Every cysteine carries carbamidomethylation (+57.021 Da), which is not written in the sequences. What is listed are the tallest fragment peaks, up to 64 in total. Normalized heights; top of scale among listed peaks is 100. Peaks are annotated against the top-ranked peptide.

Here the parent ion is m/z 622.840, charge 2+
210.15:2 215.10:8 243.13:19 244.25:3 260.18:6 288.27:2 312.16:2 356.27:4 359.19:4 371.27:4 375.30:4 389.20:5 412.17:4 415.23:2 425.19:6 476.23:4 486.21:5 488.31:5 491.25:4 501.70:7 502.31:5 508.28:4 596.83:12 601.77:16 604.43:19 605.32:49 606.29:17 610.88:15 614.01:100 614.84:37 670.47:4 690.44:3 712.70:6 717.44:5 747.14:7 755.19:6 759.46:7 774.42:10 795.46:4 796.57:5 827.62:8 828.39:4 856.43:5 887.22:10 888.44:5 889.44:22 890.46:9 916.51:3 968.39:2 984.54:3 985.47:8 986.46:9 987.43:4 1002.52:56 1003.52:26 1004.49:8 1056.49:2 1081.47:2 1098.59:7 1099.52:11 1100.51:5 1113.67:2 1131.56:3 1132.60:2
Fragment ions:
ion	m/z
y2 +IK	260.18
y3 +E	389.20
y4 +V	488.31
y6 +TQ	717.44
y6++	359.19
y7 +G	774.42
y8 +S(+27.99)	889.44
y9 +L	1002.52
y10 +E	1131.56
b2 +IE	243.13
b3 +L	356.27
b8	856.43
b9 +E	985.47
b10 +I	1098.59
y3-H2O	371.27
y9-H2O	984.54
b9-NH3	968.39
b10-NH3	1081.47
a2	215.10
precursor-H2O++	614.01
y8 M+1	890.46
y9 M+1	1003.52
y10 M+1	1132.60
Call: IELS(+27.99)GTQVEIK
Est. probability: 0.90
Chemical formula: C54H93N13O20
Monoisotopic mass: 1243.6660 Da
Bonds covered: 9 of 10
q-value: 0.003
Neutral mass: 1243.665 Da
Order taken from the database: T6-Q7

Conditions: Sample source (organism): Arabidopsis thaliana. Digest: trypsin. What were the spectra measured on? LTQ Orbitrap Velos. Expect fragment mass errors of up to 0.5 m/z.